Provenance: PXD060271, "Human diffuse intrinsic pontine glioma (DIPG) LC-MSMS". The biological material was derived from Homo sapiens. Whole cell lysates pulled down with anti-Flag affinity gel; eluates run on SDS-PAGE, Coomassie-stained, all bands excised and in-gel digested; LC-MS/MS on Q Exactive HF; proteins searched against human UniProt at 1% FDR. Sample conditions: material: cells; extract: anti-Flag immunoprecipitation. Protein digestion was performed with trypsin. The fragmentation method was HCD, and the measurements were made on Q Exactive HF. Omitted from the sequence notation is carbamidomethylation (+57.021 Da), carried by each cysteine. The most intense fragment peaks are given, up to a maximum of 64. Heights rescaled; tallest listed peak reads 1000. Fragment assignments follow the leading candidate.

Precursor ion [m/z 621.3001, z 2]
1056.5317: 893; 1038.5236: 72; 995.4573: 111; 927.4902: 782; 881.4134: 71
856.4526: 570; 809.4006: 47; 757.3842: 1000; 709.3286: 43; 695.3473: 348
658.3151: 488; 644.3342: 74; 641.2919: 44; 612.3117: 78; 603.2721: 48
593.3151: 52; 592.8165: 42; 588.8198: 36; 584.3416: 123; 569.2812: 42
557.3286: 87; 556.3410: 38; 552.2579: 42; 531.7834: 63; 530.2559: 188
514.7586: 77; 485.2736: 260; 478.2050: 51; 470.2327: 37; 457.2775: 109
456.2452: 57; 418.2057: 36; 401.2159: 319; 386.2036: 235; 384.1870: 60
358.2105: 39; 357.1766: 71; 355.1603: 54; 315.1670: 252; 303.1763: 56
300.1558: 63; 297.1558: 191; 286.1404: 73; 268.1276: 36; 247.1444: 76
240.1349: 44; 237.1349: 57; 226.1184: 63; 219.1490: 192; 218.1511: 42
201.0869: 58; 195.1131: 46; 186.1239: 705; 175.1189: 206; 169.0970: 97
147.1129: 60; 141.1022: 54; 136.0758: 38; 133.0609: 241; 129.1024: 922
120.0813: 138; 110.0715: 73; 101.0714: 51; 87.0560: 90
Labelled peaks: imm. N 87.06, imm. H 110.07, imm. F 120.08, y(1)-H2O 129.10, y(1) 147.11, y(2) 218.15, a(2) 219.15, b(2) 247.14, y(3)-H2O 315.17, b(4) 418.21, y(4) 470.23, y(7) 695.35, y(9) 881.41, y(10) 995.46
Possible peptides:
- VFNGEPGAHDAK (prob. 0.90)
Chemical formula: C54H80N16O18; Precursor error: +1.6 ppm; Organism: Homo sapiens